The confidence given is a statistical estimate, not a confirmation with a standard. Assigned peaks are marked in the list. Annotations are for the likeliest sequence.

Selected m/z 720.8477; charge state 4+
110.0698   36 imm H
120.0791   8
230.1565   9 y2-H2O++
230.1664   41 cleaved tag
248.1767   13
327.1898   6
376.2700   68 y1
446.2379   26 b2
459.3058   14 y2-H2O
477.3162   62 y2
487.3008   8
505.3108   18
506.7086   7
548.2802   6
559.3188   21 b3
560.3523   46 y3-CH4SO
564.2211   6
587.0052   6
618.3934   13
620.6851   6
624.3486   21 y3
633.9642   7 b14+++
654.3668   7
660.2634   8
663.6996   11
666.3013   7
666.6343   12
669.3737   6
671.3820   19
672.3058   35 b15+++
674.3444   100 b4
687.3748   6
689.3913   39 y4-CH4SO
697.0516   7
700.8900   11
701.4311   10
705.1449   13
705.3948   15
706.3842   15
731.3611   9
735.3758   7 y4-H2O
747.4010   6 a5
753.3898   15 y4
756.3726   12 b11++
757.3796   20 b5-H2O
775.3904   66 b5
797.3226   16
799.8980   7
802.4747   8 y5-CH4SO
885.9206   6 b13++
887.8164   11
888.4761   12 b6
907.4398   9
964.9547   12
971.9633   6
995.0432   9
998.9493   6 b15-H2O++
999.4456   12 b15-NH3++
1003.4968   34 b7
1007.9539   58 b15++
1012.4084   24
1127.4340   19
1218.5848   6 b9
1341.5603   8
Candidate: [TMT6plex]-SELDTIDSQHRMQEDIEM[Oxidation]TK[TMT6plex]
How sure: 99%
Runners-up: none
Modifications: a TMT 6/10/11-plex tag on the N-terminus, oxidation on M18 and a TMT 6/10/11-plex tag on K20
Molecular formula: C113[13C]8H200N30[15N]2O44S2
Bond coverage: 15 of 19
Observed mass: 2879.362 Da
Order taken from the database: S1-E2, S8-Q9, H10-R11, M12-Q13

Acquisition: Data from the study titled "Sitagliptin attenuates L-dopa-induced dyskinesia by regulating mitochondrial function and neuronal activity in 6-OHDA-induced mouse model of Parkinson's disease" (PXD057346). The sample was prepared from Mus musculus. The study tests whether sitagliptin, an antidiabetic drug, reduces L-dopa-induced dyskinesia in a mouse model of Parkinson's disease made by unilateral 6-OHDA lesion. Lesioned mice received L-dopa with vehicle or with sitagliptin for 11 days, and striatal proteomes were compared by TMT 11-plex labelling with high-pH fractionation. Proteins were subjected to digestion with trypsin. Mass spectrometer: Orbitrap Exploris 240. Fragmentation method: HCD.